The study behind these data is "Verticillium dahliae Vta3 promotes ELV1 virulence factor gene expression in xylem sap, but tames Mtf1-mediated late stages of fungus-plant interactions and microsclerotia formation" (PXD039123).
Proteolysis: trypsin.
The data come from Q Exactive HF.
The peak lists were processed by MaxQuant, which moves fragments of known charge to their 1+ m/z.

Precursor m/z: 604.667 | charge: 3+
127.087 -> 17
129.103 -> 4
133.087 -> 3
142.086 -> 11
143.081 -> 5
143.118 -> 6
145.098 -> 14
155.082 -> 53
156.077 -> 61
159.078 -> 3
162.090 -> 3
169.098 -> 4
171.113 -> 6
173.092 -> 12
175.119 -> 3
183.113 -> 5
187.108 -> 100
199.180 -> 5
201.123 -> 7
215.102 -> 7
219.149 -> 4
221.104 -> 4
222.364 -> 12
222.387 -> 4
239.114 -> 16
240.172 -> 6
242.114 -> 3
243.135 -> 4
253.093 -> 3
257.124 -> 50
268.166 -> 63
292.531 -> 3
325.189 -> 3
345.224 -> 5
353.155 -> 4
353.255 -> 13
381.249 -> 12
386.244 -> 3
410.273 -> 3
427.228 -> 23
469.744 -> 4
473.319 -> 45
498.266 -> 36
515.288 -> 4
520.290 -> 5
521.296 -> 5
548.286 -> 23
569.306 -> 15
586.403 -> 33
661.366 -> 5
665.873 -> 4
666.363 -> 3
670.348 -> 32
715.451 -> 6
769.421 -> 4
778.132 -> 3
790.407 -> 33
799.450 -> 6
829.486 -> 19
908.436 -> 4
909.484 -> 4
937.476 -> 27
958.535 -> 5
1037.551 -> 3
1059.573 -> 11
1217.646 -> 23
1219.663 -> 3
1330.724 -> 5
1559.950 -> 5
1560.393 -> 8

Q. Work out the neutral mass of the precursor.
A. 1810.979 Da, where the mass equals 3 times (m/z − 1.00728).

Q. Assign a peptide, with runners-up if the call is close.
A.
  DVPGLLGTTENELGIRK (prob. 99%)

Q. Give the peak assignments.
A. 473.319 [y4], 586.403 [y5], 715.451 [y6], 829.486 [y7], 958.535 [y8], 1059.573 [y9], 1217.646 [y11], 1330.724 [y12], 665.873 [y12²⁺], 799.450 [y15²⁺], 215.102 [b2], 129.103 [y1-H2O], 521.296 [y9-H2O²⁺], 187.108 [a2], 268.166 [internal-PGL], 381.249 [internal-PGLL]